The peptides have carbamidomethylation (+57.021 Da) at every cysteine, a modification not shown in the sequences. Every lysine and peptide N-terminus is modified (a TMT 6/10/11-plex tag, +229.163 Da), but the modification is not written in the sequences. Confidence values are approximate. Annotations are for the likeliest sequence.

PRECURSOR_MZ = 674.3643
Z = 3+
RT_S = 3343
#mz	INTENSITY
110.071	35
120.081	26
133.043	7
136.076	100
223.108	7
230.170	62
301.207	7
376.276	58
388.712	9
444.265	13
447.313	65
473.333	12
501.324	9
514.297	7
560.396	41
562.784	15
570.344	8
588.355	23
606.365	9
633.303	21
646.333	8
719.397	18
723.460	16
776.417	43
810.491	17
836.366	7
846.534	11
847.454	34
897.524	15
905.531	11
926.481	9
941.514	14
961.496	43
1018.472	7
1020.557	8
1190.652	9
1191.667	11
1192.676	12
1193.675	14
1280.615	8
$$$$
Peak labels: {"y1 +K": 376.276, "y2 +A": 447.313, "y3 +L": 560.396, "y4 +Y": 723.460, "y5 +S": 810.491, "y6 +S": 897.524, "b1 +A": 301.207, "b3 +LS": 501.324, "b4 +S": 588.355, "b5 +M": 719.397, "b6 +G": 776.417, "b7 +A": 847.454, "b8 +N": 961.496, "b4-H2O": 570.344, "b11-H2O": 1280.615, "a3": 473.333, "immonium Y": 136.076, "tag ion": 230.170}
Candidates, best first:
- ALSSMGANYSSYLAK (99%)
Modifications: only the fixed ones; Molecular formula: C84[13C]8H147N19[15N]2O27S; Calculated monoisotopic mass: 2020.0705 Da; Precursor mass error: +0.3 ppm; Backbone bonds with an ion: 13 of 14; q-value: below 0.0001; Protein: Troponin T, fast skeletal muscle (Tnnt3, Q9QZ47); Taxon: Mus musculus; Residues the ladder does not order: L2-S3

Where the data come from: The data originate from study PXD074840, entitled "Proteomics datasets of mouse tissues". The sample was sourced from Mus musculus. Sample conditions: strain: C57BL/6N; sex: male and female mixed in TMT set. Proteolysis: trypsin. The mass spectrometer used was Orbitrap Exploris 240, with HCD as the fragmentation method.